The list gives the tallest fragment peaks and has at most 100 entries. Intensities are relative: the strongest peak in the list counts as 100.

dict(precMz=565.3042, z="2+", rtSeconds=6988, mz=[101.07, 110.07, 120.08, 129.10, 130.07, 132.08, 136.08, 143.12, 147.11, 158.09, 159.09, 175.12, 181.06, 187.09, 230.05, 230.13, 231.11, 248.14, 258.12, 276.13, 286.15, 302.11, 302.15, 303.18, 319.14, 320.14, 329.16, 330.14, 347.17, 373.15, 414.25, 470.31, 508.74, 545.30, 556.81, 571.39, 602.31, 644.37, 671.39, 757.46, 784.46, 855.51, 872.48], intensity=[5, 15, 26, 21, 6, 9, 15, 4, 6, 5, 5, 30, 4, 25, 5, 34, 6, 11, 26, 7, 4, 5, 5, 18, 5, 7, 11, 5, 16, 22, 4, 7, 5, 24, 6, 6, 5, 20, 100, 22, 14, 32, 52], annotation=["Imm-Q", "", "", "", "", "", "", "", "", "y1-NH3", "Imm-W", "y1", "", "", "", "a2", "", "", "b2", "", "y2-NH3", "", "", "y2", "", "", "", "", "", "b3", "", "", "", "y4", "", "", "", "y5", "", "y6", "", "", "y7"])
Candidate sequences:
  AWDLVIEQR | 50%
  AWDLVLEQR | 50%
These differ only by I and L, which have the same mass.
Precursor neutral mass: 1128.594 Da

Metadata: The digest was prepared with trypsin. Acquisition was done on Q Exactive.